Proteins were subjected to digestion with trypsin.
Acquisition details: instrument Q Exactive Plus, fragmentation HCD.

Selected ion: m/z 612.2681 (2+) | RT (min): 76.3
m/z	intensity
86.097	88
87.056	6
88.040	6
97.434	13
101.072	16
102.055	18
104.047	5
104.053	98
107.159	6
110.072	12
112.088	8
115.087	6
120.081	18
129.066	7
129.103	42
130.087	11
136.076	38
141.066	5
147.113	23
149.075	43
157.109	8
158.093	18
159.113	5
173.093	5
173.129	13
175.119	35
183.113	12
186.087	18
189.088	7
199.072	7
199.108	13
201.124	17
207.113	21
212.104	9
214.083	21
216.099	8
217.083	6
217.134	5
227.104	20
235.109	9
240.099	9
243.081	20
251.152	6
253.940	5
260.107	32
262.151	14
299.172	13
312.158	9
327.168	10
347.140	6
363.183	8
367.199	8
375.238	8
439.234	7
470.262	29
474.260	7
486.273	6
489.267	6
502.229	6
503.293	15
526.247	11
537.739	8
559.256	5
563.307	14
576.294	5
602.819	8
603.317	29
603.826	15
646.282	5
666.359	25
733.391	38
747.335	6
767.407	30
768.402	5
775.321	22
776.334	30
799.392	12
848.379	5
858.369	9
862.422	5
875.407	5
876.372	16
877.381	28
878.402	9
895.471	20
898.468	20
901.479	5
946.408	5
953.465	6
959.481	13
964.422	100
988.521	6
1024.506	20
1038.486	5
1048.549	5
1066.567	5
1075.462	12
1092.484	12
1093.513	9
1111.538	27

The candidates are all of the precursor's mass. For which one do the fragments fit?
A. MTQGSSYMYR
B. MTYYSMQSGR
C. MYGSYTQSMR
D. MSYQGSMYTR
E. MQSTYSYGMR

E
Match counts for b and y ions: 2 for A, 2 for B, 2 for C, 3 for D and 9 for E.

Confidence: 0.99
Interpreted peaks: 964.422 -> y8, 104.053 -> immonium M, 136.076 -> immonium Y, 175.119 -> y1, 260.107 -> b2, 776.334 -> y6, 877.381 -> y7, 243.081 -> b2-NH3, 158.093 -> y1-NH3, 101.072 -> immonium Q, 1092.484 -> y9, 1075.462 -> y9-NH3, 526.247 -> y4, 112.088 -> immonium R-NH3, 157.109 -> y1-H2O, 537.739 -> y9-H2O^2+, 363.183 -> y3, 347.140 -> b3, 946.408 -> y8-H2O